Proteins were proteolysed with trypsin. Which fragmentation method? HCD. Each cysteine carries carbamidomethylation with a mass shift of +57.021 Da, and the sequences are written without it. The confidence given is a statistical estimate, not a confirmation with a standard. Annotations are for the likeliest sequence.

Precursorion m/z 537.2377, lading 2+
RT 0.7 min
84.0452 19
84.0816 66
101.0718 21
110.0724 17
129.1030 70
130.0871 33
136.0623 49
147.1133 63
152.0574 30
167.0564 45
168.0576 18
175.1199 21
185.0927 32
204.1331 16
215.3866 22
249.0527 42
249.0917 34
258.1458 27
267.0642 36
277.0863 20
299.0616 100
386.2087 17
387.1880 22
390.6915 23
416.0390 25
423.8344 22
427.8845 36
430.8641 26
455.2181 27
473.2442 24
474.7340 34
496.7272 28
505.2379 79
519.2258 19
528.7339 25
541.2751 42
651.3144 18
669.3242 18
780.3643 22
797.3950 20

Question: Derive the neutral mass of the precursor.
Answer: 1072.461 Da, found by subtracting 1.00728 from the m/z and multiplying the difference by 2.

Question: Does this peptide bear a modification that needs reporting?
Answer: Yes. What should be reported: oxidation on M1.

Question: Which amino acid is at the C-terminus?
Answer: Lysine (K)

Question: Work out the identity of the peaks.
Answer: y1 at 147.1133; y4 at 541.2751; y6 at 797.3950; b2 at 277.0863; y1-H2O at 129.1030; y1-NH3 at 130.0871; y2-H2O at 258.1458; y3-H2O at 386.2087; y3-NH3 at 387.1880; y6-NH3 at 780.3643; y6-NH3 2+ at 390.6915; a2 at 249.0917; p-CH4SO 2+ at 505.2379; immonium E-H2O at 84.0452; immonium K-NH3 at 84.0816; immonium Q at 101.0718; immonium H at 110.0724

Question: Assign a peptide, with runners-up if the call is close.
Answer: M[+15.9949]EQQHQEK [very high]

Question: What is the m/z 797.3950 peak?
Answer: m/z 797.3950 is assigned as y6, that is, the last 6 residues (QQHQEK), charge 1+.

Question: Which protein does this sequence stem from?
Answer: Chromosome-associated kinesin KIF4A (KIF4A, O95239), residues 923 to 930 (shared; other genes: 1).